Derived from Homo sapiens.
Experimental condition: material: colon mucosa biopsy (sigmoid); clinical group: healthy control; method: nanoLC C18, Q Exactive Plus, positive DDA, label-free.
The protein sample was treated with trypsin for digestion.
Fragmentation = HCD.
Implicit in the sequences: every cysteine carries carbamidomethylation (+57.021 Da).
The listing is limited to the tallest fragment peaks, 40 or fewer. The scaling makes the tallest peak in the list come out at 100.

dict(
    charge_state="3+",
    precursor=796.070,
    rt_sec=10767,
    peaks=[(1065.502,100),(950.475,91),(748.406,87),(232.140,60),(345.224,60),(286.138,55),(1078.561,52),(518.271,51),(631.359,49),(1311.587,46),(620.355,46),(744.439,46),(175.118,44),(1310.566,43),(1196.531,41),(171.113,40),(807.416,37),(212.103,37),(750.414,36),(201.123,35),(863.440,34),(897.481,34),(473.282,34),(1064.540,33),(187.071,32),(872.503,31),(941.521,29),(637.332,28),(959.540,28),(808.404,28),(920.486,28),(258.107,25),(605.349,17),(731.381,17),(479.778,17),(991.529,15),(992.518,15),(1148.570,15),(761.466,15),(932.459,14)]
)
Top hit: QGVLHLLQSVNMDSDQFQLGR via the M+1 peak, good; alternatively Q[Deamidated]GVLHLLQSVNMDSDQFQLGR, speculative
Calculated monoisotopic mass: 2384.1907 Da
Share of listed intensity explained: 61%
Backbone bonds with an ion: 12 of 20
Protein: Unconventional myosin-Ie (MYO1E, Q12965)
Protein positions: 653-673
Species: Homo sapiens
Interpreted peaks (best match): int(LG) = 171.11 | y1+ = 175.12 | y2+ = 232.14 | y3+ = 345.22 | y4+ = 473.28 | b9-H2O++ = 479.78 | b5-NH3+ = 518.27 | y5+ = 620.36 | b6-NH3+ = 631.36 | y6-NH3+ = 731.38 | b7-NH3+ = 744.44 | y6+ = 748.41 | b7+ = 761.47 | y7+ = 863.44 | b8-NH3+ = 872.50 | y8-H2O+ = 932.46 | y8+ = 950.48 | b9-NH3+ = 959.54 | y9+ = 1065.50 | y10+ = 1196.53 | y11+ = 1310.57